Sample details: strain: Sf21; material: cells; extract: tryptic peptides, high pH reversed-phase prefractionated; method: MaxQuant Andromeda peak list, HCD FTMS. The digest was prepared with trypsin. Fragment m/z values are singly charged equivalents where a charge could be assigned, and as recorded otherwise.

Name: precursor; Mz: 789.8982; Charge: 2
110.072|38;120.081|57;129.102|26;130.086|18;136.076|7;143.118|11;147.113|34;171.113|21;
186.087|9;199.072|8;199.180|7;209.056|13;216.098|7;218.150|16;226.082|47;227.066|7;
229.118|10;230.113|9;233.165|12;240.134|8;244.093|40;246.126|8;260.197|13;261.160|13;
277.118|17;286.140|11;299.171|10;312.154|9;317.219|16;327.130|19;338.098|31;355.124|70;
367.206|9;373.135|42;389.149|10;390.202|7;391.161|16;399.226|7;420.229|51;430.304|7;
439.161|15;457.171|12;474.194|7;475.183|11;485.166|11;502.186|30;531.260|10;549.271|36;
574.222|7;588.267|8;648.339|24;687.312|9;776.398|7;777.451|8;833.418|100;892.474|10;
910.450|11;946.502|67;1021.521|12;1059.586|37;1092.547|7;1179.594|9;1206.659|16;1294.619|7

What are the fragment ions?
147.113 [y1], 260.197 [y2], 420.229 [y3], 549.271 [y4], 648.339 [y5], 776.398 [y6], 833.418 [y7], 946.502 [y8], 1059.586 [y9], 1206.659 [y10], 244.093 [b2], 373.135 [b3], 129.102 [y1-H2O], 130.086 [y1-NH3], 531.260 [y4-H2O], 226.082 [b2-H2O], 227.066 [b2-NH3], 355.124 [b3-H2O], 216.098 [a2], 143.118 [int LG-CO], 171.113 [int LG], 186.087 [int GQ], 229.118 [int VE], 233.165 [int FL-CO], 261.160 [int FL], 277.118 [int EF], 299.171 [int LGQ], 389.149 [int VEC(cam)], 390.202 [int EFL], 391.161 [int NEF], 120.081 [F immonium]

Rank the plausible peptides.
ENEFLLGQVEC(cam)LK
Reliability: 99%
Competing matches: none

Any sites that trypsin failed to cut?
No.

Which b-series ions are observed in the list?
b2 and b3.

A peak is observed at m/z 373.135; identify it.
That peak, m/z 373.135, is b3: the first 3 residues (ENE), charge 1+.